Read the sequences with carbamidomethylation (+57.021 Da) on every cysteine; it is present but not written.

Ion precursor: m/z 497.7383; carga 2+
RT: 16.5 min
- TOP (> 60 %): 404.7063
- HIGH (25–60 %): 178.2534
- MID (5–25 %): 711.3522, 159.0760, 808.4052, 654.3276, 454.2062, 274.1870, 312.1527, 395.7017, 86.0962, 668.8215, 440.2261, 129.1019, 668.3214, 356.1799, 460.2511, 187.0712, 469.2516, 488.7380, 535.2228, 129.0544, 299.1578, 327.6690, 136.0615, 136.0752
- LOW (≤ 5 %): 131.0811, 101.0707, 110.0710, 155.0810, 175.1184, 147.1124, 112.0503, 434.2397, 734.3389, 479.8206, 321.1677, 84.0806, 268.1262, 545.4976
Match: DAPGGHGEVR (0.99)
Modified residues: none | Formula: C40H63N15O15 | Calculated monoisotopic mass: 993.4628 Da | Precursor error: -0.8 ppm | Share of listed intensity explained: 62% | Source protein: Acyl-CoA dehydrogenase family member 10 (ACAD10, Q6JQN1) | Neutral mass: 993.462 Da | Specificity: one end was not made by the enzyme | Residues whose order the peaks leave open: G7-E8
Interpreted peaks: 404.7063 (y8²⁺) | 711.3522 (y7) | 159.0760 (a2) | 808.4052 (y8) | 654.3276 (y6) | 274.1870 (y2) | 395.7017 (y8-H2O²⁺) | 440.2261 (y9²⁺) | 356.1799 (y7²⁺) | 460.2511 (y4) | 187.0712 (b2) | 488.7380 (precursor-H2O²⁺) | 535.2228 (b6) | 299.1578 (y5²⁺) | 327.6690 (y6²⁺) | 110.0710 (imm H) | 155.0810 (PG internal) | 175.1184 (y1)

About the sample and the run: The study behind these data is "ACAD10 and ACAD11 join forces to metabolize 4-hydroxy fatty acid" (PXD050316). The specimen is from Homo sapiens. Recorded for this sample: material: cell lysate affinity pull-down; extract: anti-HA pull-down. Protease used: trypsin. Instrument = Orbitrap Fusion Lumos; fragmentation = HCD.